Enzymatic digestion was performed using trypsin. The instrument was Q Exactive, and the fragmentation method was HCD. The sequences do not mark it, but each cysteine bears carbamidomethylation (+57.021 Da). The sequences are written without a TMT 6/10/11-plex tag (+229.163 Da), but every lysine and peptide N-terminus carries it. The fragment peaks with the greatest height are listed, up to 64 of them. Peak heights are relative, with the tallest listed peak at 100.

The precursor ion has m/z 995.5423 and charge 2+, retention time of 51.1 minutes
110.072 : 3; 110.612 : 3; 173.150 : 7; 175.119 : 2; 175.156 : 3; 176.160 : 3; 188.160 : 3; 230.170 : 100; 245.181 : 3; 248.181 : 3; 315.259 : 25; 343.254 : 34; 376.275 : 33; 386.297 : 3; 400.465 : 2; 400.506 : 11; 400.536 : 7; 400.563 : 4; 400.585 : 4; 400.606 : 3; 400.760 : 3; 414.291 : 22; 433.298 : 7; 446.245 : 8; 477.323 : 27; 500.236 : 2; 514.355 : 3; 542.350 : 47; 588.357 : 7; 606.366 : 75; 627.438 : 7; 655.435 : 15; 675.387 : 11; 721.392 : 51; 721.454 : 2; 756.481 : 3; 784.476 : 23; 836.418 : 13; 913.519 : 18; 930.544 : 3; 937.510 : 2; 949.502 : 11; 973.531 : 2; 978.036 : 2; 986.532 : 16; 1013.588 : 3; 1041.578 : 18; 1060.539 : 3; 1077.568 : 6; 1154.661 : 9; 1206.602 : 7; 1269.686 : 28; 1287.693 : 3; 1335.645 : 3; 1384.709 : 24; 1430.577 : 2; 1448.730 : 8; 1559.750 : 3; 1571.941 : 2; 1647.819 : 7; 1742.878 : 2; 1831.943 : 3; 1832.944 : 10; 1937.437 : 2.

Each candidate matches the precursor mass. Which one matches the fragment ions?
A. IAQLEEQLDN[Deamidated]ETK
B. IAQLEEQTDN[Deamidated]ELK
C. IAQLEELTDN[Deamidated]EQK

Choose A, IAQLEEQLDN[Deamidated]ETK.

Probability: 99%
Peak annotations:
230.170 intact tag
315.259 a1
343.254 b1
376.275 y1
386.297 a2
414.291 b2
477.323 y2
500.236 int. QLEE
514.355 a3
542.350 b3
588.357 y3-H2O
606.366 y3
627.438 a4
655.435 b4
721.392 y4
756.481 a5
784.476 b5
836.418 y5
913.519 b6
949.502 y6
986.532 parent-H2O^2+
1013.588 a7
1041.578 b7
1060.539 y7-NH3
1077.568 y7
1154.661 b8
1206.602 y8
1269.686 b9
1335.645 y9
1384.709 b10
1448.730 y10
1559.750 y11-NH3
1647.819 y12